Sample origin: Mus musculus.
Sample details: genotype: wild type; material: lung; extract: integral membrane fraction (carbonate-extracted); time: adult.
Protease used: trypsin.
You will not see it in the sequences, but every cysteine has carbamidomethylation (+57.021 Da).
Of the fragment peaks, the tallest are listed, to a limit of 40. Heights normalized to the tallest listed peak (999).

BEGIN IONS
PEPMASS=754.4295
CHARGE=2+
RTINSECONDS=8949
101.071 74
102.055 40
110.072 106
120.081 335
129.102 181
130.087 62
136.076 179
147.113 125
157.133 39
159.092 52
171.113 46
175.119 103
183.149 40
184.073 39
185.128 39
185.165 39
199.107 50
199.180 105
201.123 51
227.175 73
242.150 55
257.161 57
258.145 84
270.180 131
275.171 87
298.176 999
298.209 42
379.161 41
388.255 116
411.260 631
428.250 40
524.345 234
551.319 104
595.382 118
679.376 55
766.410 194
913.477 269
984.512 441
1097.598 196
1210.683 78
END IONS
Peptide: [Formyl]-GLVLIAFSQYLQK
Conf.: 90%
Modifications: formylation on the N-terminus
Chemical formula: C72H114N16O19
Theoretical neutral mass: 1506.8446 Da
Matched intensity: 90%
Bond coverage: 11 of 12
Protein match: Albumin (Alb, P07724)
Neutral mass: 1506.844 Da
Order not fixed by the main ion series: G1-L2
Ions assigned:
101.07 → immonium Q
120.08 → immonium F
129.10 → y1-18
130.09 → y1-17
136.08 → immonium Y
147.11 → y1
157.13 → int(IA-28)
171.11 → a2
185.13 → int(IA)
199.11 → b2
199.18 → int(LI-28)
227.18 → int(LI)
242.15 → int(LQ)
257.16 → y2-18
258.15 → y2-17
270.18 → a3
275.17 → y2
298.18 → b3
379.16 → int(SQY)
388.26 → y3
411.26 → b4
524.35 → b5
551.32 → y4
595.38 → b6
679.38 → y5
766.41 → y6
913.48 → y7
984.51 → y8
1097.60 → y9
1210.68 → y10